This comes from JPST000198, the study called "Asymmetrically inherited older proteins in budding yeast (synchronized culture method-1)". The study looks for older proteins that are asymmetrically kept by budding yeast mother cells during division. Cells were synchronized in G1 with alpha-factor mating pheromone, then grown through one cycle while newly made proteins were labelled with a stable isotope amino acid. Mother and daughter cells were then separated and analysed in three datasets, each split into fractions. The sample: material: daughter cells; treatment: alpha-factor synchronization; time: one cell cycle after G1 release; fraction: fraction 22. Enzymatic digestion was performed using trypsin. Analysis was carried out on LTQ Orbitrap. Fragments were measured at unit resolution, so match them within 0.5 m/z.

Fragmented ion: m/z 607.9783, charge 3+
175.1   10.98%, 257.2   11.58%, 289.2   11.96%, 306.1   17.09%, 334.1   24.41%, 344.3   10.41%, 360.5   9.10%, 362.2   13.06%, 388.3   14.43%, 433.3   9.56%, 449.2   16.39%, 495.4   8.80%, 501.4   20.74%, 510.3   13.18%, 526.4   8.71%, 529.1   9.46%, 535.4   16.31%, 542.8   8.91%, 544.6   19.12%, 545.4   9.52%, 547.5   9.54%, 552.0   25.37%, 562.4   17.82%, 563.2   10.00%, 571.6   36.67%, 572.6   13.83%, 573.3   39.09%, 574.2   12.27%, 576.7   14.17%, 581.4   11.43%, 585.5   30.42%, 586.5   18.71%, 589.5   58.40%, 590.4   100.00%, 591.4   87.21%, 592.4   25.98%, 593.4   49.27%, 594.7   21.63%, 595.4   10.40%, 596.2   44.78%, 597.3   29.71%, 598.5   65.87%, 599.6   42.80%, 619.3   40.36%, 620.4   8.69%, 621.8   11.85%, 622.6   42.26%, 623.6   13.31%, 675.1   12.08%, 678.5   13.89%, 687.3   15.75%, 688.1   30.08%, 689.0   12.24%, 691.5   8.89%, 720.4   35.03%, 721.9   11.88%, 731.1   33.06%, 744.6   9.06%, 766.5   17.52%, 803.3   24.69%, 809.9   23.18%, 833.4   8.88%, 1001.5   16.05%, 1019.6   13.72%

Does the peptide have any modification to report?
Yes. On the peptide: carbamidomethylation on C5.

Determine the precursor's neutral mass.
Neutral mass: 1820.913 Da; formula: (m/z − 1.00728) × 3.

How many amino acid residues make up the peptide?
Number of residues: 17.

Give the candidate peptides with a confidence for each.
1. KQDGC[Carbamidomethyl]TIWLTGLSASGK | 0.99

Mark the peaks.
257.2 = b2 | 344.3 = a3 or y4-H2O | 362.2 = y4 | 449.2 = y5 | 495.4 = b8^2 | 510.3 = y10^2 | 552.0 = b9^2 | 562.4 = y6 | 593.4 = b10-H2O^2 | 619.3 = y7 | 620.4 = y7+i | 678.5 = b12-H2O^2 | 687.3 = b12^2 | 720.4 = y8 | 731.1 = b13^2 | 766.5 = b14^2 | 803.3 = b7 | 809.9 = b15^2 | 833.4 = y9 | 1019.6 = y10

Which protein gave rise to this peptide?
Adenylyl-sulfate kinase (MET14, Q02196), residues 21 to 37.

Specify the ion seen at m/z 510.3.
m/z 510.3 is identified as y10^2, representing the last 10 residues (WLTGLSASGK), charge 2+.